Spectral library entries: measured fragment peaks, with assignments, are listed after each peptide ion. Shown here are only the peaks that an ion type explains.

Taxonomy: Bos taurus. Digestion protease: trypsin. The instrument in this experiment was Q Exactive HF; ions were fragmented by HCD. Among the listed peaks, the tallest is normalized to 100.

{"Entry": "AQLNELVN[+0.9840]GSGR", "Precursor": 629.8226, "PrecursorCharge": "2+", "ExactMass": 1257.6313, "data": {"175.119": [62, "y1"], "183.076": [43, "b2-NH3"], "200.103": [100, "b2"], "319.173": [23, "y3"], "357.177": [22, "internal-LNE"], "376.193": [70, "y4"], "491.219": [96, "y5"], "590.289": [67, "y6"], "703.370": [49, "y7"], "832.416": [34, "y8"], "946.456": [75, "y9"], "1059.537": [68, "y10"]}}
Certainty: almost certain

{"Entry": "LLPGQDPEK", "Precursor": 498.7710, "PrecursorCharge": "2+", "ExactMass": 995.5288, "data": {"129.102": [17, "y1-H2O"], "147.113": [21, "y1"], "199.180": [71, "a2"], "227.175": [16, "b2"], "373.208": [47, "y3"], "385.687": [63, "y7++"], "398.165": [44, "internal-PGQD"], "442.232": [13, "y8++"], "673.312": [32, "y6"], "770.368": [100, "y7"]}}
Certainty: almost certain

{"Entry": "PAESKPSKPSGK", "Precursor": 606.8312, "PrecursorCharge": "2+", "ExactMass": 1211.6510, "data": {"129.102": [39, "y1-H2O"], "141.102": [22, "a2"], "147.113": [9, "y1"], "169.097": [57, "b2"], "201.086": [5, "internal-AE"], "204.134": [10, "y2"], "216.134": [21, "internal-SK"], "270.144": [5, "a3"], "291.167": [7, "y3"], "298.140": [37, "b3"], "313.186": [12, "internal-SKP"], "367.159": [4, "b4-H2O"], "385.171": [18, "b4"], "388.218": [47, "y4"], "458.264": [5, "y9++"], "513.266": [24, "b5"], "513.782": [9, "y10-H2O++"], "516.313": [7, "y5"], "522.787": [11, "y10++"], "558.303": [23, "y11++"], "597.830": [14, "prec-H2O++"], "682.386": [11, "y7-H2O"], "700.396": [100, "y7"], "825.445": [9, "b8"], "828.494": [13, "y8"], "915.522": [24, "y9"], "1044.565": [20, "y10"], "1115.599": [15, "y11"]}}
Certainty: almost certain

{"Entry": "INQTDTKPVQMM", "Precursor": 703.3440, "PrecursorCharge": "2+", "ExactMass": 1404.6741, "data": {"150.057": [58, "y1"], "200.141": [44, "a2"], "228.137": [100, "b2"], "281.099": [59, "y2"], "325.185": [61, "internal-PVQ"], "605.272": [78, "y5"], "694.338": [49, "prec-H2O++"], "834.419": [57, "y7"], "949.452": [37, "y8"], "1050.500": [57, "y9"]}}
Certainty: almost certain